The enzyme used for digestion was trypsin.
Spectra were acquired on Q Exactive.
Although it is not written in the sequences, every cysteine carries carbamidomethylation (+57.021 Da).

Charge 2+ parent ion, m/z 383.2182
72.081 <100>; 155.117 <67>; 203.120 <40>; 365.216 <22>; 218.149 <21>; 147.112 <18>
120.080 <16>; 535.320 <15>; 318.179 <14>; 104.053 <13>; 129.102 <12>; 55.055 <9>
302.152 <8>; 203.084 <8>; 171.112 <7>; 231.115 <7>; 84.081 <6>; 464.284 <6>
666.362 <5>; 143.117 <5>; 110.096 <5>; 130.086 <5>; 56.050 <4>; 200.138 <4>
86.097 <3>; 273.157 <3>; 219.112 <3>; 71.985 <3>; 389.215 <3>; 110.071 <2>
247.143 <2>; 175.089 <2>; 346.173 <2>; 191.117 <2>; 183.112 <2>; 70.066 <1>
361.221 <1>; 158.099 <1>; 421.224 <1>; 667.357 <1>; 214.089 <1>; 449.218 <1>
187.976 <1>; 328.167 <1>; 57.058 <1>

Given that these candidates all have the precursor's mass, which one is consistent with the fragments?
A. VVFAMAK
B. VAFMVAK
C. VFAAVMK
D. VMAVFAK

The answer is D. Matching the b and y ions to the spectrum gives 3 for A, 6 for B, 5 for C and 8 for D.

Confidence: 99%
Labelled peaks:
immonium V 72.081
a2 203.120
y3 365.216
y2 218.149
y1 147.112
immonium F 120.080
y5 535.320
AVF internal 318.179
immonium M 104.053
y1-H2O 129.102
b3 302.152
MA internal 203.084
AV internal 171.112
b2 231.115
immonium K-NH3 84.081
y4 464.284
y6 666.362
AV-CO internal 143.117
y1-NH3 130.086
y2-H2O 200.138
FA internal 219.112
AVFA internal 389.215
VF internal 247.143
MA-CO internal 175.089
FA-CO internal 191.117
MAVF internal 449.218